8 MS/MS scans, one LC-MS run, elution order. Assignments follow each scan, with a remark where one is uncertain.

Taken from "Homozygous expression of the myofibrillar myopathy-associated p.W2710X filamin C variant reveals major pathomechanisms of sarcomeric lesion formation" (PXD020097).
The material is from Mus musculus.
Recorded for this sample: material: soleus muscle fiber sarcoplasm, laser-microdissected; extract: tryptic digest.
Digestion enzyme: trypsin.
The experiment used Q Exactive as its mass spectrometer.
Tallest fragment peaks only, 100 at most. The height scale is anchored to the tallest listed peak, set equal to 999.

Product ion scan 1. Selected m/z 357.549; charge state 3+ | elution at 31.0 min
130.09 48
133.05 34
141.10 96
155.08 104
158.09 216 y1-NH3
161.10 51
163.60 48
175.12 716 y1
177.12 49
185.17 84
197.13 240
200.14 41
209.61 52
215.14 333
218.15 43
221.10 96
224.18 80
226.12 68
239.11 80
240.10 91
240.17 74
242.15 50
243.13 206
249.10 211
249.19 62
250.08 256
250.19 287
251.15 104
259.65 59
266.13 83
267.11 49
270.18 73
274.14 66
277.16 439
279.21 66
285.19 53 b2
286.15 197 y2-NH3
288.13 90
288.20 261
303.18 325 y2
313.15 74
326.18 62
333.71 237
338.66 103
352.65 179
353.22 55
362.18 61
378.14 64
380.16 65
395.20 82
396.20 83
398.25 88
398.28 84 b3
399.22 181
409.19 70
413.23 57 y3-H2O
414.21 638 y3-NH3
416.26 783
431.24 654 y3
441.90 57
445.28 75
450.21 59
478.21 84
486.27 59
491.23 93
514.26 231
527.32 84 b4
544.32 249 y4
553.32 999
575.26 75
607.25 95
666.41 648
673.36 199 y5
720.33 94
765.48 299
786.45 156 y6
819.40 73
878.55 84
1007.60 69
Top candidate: [Carbamidomethyl]-VKLEIQQR - likely / VK[Carbamidomethyl]LEIQQR - long shot
Too few site-determining ions to place the modification firmly.

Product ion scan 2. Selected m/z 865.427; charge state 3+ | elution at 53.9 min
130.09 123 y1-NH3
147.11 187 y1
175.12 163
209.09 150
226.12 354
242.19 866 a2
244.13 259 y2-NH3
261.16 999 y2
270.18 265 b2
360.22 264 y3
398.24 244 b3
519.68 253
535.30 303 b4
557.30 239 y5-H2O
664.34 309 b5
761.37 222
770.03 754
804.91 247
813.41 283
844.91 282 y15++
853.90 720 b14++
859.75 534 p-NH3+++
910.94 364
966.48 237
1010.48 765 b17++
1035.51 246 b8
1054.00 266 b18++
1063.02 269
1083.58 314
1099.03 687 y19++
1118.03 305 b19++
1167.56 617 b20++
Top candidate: K[Formyl]IQHELEEAEERADIAESQVNK - likely / [Formyl]-KIQHELEEAEERADIAESQVNK - long shot / [Formyl]-KLQHELEEAEERADIAESQVNK - long shot

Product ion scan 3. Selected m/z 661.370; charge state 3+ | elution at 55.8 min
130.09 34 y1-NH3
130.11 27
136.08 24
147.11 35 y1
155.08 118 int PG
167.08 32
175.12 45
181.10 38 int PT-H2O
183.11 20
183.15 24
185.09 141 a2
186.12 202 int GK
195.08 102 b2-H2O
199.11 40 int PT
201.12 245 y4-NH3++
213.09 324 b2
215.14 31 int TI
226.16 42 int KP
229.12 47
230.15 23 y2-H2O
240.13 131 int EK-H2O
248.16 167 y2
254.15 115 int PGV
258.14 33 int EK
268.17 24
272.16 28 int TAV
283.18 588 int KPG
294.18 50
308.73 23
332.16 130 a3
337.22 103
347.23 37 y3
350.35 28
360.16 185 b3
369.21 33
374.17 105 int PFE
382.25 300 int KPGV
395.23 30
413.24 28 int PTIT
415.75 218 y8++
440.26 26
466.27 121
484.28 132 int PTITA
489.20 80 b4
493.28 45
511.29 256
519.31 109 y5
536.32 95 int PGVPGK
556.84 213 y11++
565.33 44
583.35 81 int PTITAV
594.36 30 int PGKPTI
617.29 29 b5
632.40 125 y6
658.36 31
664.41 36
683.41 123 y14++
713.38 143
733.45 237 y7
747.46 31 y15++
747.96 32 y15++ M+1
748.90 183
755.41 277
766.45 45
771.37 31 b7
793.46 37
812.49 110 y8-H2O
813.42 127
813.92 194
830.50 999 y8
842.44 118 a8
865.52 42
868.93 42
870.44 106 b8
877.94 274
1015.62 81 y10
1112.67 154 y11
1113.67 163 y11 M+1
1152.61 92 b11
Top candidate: [Formyl]-SPFEKPGVPGKPTITAVTK - likely / S[Formyl]PFEKPGVPGKPTITAVTK - long shot
Too few site-determining ions to place the modification firmly.
Taxon: Mus musculus

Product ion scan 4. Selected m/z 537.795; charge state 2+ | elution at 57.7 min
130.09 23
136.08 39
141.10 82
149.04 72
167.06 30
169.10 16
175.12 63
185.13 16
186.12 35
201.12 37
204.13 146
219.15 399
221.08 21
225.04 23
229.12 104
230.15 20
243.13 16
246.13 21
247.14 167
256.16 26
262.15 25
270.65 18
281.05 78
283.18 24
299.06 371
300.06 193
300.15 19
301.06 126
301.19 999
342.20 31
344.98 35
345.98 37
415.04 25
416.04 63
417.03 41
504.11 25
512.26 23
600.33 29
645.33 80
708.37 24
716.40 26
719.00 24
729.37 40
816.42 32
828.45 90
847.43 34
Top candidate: no reliable match

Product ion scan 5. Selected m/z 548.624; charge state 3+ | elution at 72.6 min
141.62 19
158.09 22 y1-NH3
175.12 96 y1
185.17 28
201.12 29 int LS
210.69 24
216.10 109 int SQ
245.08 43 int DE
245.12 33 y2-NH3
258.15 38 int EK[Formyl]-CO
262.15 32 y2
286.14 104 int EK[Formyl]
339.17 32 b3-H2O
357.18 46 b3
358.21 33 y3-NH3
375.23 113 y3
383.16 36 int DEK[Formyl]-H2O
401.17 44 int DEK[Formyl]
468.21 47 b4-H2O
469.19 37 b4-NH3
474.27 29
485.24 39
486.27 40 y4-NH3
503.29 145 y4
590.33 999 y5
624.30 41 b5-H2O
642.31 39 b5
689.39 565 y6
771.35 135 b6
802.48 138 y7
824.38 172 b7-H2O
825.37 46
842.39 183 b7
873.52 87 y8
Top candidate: QLDEK[Formyl]EALVSQLSR - very likely
Molecular formula: C69H118N20O26
Share of listed intensity explained: 95%
Cleavages seen: 10 of 13
Taxon: Mus musculus

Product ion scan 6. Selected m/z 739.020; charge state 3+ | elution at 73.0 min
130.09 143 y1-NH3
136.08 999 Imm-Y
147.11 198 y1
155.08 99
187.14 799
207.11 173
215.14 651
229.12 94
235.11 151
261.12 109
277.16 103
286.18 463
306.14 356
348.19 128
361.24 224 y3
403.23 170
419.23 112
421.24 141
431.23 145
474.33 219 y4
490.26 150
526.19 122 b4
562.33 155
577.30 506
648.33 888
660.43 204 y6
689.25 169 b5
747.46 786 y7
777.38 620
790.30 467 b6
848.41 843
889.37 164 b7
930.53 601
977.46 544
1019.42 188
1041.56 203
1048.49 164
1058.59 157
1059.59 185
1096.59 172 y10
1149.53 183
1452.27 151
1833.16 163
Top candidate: [Carbamidomethyl]-TDDHYTVETDSFSSVLTIK - toss-up / TDDH[Carbamidomethyl]YTVETDSFSSVLTIK - long shot
Too few site-determining ions to place the modification firmly.

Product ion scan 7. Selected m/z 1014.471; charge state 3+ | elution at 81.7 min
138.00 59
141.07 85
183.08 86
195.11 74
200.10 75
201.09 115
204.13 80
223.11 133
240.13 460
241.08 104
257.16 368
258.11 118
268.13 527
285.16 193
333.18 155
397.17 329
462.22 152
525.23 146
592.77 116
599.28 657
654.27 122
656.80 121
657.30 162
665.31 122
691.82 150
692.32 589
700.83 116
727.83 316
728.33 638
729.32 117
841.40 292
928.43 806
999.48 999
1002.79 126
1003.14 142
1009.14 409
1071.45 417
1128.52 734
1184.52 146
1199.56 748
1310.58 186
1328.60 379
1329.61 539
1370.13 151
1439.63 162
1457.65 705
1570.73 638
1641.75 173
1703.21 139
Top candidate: unknown

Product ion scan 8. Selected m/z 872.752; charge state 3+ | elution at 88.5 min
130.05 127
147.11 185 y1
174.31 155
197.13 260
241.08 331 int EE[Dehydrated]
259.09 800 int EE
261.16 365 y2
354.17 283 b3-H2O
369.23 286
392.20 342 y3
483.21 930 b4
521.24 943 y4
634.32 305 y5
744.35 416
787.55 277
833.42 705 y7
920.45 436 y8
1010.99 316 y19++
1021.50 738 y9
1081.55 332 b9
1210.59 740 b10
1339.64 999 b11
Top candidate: ELEE[Dehydrated]ISERLEEAGGATSAQIEMNK - long shot / ELE[Dehydrated]EISERLEEAGGATSAQIEMNK - long shot / E[Dehydrated]LEEISERLEEAGGATSAQIEMNK - long shot
Too few site-determining ions to place the modification firmly.